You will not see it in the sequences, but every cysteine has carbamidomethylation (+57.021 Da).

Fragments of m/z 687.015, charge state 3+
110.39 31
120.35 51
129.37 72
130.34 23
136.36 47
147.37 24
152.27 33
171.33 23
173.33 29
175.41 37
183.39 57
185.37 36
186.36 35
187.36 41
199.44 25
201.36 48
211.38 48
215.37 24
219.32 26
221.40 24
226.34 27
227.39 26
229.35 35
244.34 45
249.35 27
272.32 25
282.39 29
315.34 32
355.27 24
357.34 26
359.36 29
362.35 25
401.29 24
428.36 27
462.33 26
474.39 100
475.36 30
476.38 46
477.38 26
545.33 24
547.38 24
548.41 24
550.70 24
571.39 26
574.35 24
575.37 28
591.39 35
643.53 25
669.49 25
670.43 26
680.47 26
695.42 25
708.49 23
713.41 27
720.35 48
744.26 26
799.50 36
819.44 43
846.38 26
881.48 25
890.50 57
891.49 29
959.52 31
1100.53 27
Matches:
  AVTM(ox)IAENLPLAVEDGSNAK, 99%
Theoretical neutral mass: 2058.0303 Da; Explained intensity: 26%; Bonds covered: 8 of 19; Precursor neutral mass: 2058.023 Da; Residues whose order the peaks leave open: A1-T3, M4-N8, P10-L11, G16-K20
Peaks accounted for:
110.39 31 n/a
120.35 51 n/a
129.37 72 n/a
130.34 23 n/a
136.36 47 n/a
147.37 24 n/a
152.27 33 n/a
171.33 23 n/a
173.33 29 n/a
175.41 37 n/a
183.39 57 n/a
185.37 36 n/a
186.36 35 n/a
187.36 41 n/a
199.44 25 n/a
201.36 48 n/a
211.38 48 n/a
215.37 24 n/a
219.32 26 n/a
221.40 24 n/a
226.34 27 n/a
227.39 26 n/a
229.35 35 n/a
244.34 45 a3+
249.35 27 n/a
272.32 25 b3+
282.39 29 n/a
315.34 32 n/a
355.27 24 n/a
357.34 26 n/a
359.36 29 n/a
362.35 25 n/a
401.29 24 b4-H2O+ or y4-H2O+
428.36 27 n/a
462.33 26 n/a
474.39 100 n/a
475.36 30 n/a
476.38 46 y5+
477.38 26 n/a
545.33 24 n/a
547.38 24 n/a
548.41 24 n/a
550.70 24 y11++
571.39 26 n/a
574.35 24 y6-NH3+
575.37 28 a6+
591.39 35 y6+
643.53 25 n/a
669.49 25 n/a
670.43 26 b13++
680.47 26 n/a
695.42 25 n/a
708.49 23 n/a
713.41 27 n/a
720.35 48 y7+
744.26 26 n/a
799.50 36 n/a
819.44 43 y8+
846.38 26 b8+
881.48 25 n/a
890.50 57 y9+
891.49 29 y9+ isotope
959.52 31 b9+
1100.53 27 y11+

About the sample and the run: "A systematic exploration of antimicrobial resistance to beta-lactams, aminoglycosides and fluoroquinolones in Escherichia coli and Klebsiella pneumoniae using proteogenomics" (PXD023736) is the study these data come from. Organism of origin: Escherichia coli. Sample details: material: cell pellet; medium: Mueller-Hinton II broth; time: overnight culture. Proteins were digested with trypsin. Run on Orbitrap Fusion Lumos, fragmented with HCD. MS2 resolution: low (0.5 m/z tolerance).